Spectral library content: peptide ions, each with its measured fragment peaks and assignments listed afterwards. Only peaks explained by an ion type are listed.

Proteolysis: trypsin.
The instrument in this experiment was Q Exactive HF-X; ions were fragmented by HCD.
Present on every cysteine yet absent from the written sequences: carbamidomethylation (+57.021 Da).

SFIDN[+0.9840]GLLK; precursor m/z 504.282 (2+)
120.083 420 imm F
129.104 60 y1-H2O
130.088 31 y1-NH3
147.115 64 y1
207.116 999 a2
235.111 253 b2
260.201 73 y2
286.146 34 internal N[+0.9840]GL
401.172 47 internal IDN[+0.9840]G
430.308 84 y4
545.337 191 y5
660.365 301 y6
773.451 378 y7
Confidence: 0.99

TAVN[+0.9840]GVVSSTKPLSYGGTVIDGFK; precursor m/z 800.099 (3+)
120.083 78 imm F
129.104 506 y1-H2O
136.078 123 imm Y
145.099 572 a2
147.115 109 y1
157.100 110 internal GV
173.095 999 b2
187.110 114 internal VS
212.142 67 internal TK-H2O
230.153 157 internal TK
272.127 240 internal VN[+0.9840]G
272.164 179 b3
343.203 110 internal GVVS
351.208 320 y3
371.199 138 internal VN[+0.9840]GV
375.195 60 internal VSST
387.193 135 b4
426.203 205 b5-H2O
444.215 208 b5
466.236 135 y4
515.293 115 a6
525.273 135 b6-H2O
543.285 198 b6
579.320 119 y5
677.363 81 y13++
678.393 56 y6
741.418 97 y14++
835.452 102 y16++
878.971 369 y17++
893.485 234 y9
928.507 567 y18++
978.045 76 y19++
1006.554 221 y20++
1056.551 119 y10
1064.067 411 y21++
1113.604 185 y22++
1143.584 163 y11
1353.724 621 y13
Confidence: 0.99

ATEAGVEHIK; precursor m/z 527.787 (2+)
102.057 193 imm E
110.073 117 imm H
129.104 999 y1-H2O
130.088 361 y1-NH3
145.099 360 a2
147.115 574 y1
155.084 391 b2-H2O
173.095 472 b2
260.201 66 y2
284.128 298 b3-H2O
302.140 153 b3
397.262 139 y3
432.738 277 y8-H2O++
508.290 59 y4-H2O
518.781 121 precursor-H2O++
625.375 77 y5
682.398 499 y6
753.436 503 y7
864.474 122 y8-H2O
882.486 560 y8
Confidence: 0.99